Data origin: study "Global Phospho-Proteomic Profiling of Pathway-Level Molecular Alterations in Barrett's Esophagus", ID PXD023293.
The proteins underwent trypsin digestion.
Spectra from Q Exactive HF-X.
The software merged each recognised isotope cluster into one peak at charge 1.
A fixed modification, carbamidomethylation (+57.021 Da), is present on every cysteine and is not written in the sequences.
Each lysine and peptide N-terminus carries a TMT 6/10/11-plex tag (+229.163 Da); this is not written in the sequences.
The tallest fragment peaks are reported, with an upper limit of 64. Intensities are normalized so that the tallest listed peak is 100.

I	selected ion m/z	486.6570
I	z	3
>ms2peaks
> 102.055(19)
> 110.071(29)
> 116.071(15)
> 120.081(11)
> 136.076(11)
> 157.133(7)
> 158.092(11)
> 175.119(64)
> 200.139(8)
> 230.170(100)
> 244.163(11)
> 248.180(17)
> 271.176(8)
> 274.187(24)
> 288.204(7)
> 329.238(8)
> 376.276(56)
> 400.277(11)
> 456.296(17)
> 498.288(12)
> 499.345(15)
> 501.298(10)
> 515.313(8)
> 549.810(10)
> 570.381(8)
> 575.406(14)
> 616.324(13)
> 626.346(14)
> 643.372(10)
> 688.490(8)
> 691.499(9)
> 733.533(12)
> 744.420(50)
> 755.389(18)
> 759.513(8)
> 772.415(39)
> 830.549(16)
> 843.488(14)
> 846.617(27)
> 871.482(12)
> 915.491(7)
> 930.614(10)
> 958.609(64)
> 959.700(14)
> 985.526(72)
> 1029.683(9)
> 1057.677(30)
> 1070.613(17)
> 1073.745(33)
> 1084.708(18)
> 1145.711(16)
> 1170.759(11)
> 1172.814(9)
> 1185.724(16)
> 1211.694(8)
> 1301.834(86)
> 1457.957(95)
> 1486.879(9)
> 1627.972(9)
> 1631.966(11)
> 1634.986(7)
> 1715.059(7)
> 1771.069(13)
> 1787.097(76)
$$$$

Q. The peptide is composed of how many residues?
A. Peptide length = 9 residues.

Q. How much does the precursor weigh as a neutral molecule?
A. 1456.949 Da, which is the difference m/z − 1.00728 multiplied by 3.

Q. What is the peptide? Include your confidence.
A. KTAAQVLIR 99%

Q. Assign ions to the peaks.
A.
cleaved tag: 230.170
prec: 1457.957
y1: 175.119
b5: 958.609
b6: 1057.677
b4: 830.549
b7: 1170.759
y1-NH3: 158.092
a5: 930.614
a6: 1029.683
y2-NH3: 271.176
b3: 759.513
y2: 288.204

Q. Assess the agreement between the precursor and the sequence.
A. Computed m/z 486.6571, giving -0.2 ppm error.